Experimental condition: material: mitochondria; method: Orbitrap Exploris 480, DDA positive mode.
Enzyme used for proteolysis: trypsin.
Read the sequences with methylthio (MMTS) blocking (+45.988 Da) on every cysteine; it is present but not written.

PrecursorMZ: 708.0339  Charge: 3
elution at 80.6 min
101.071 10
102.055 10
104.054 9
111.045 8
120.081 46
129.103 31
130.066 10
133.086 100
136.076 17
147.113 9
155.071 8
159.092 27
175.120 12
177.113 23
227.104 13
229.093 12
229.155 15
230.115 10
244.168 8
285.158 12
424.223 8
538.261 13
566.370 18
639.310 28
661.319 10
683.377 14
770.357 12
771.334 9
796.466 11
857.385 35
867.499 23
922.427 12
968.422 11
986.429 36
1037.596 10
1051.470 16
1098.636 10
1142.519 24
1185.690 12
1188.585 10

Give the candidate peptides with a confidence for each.
VGQIDIGLALGVESMTNNYK 0.99

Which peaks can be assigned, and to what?
y1 147.113
y3 424.223
y4 538.261
y5 639.310
y6 770.357
y7 857.385
y8 986.429
y10 1142.519
b3 285.158
b7 683.377
b8 796.466
b9 867.499
b11 1037.596
y8-H2O 968.422
a2 129.103
internal-NN 229.093
immonium Q 101.071
immonium E 102.055
immonium M 104.054
immonium Y 136.076

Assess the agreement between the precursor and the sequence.
The deviation from the calculated m/z of 708.0331 is +1.1 ppm.

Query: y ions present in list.
y1, y3, y4, y5, y6, y7, y8 and y10.

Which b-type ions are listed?
b3, b7, b8, b9 and b11.

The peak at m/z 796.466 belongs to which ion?
m/z 796.466 = b8; the first 8 residues (VGQIDIGL), charge 1+.